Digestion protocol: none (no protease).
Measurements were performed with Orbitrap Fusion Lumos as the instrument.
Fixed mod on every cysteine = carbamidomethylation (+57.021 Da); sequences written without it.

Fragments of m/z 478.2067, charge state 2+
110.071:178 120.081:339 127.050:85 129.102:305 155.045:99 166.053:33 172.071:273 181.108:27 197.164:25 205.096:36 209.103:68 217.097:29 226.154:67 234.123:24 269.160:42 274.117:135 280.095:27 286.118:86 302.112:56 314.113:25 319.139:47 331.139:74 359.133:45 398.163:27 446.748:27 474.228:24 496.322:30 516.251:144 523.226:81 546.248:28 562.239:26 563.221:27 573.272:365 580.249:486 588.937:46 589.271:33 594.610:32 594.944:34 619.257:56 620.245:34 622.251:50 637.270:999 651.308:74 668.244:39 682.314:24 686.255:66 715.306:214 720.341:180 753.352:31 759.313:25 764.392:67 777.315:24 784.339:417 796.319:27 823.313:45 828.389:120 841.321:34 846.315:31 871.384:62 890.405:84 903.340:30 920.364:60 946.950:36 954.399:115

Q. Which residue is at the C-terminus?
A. The residue is methionine (M).

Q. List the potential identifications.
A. GNFGGSRNM[Oxidation]
Confidence in the match: 99%

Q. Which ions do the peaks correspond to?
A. 120.081 [imm. F], 155.045 [b2-NH3], 166.053 [y1], 172.071 [b2], 205.096 [int. FG], 280.095 [y2], 302.112 [b3-NH3], 319.139 [b3], 359.133 [b4-NH3], 516.251 [y5-CH4SO], 523.226 [y4], 562.239 [y5-H2O], 563.221 [y5-NH3], 573.272 [y6-CH4SO], 580.249 [y5], 619.257 [y6-H2O], 620.245 [y6-NH3], 637.270 [y6], 720.341 [y7-CH4SO], 784.339 [y7]

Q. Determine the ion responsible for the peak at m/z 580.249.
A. m/z 580.249: y5, the last 5 residues (GSRNM), charge 1+.

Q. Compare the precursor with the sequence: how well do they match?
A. Computed m/z 478.2062, giving +1.1 ppm error.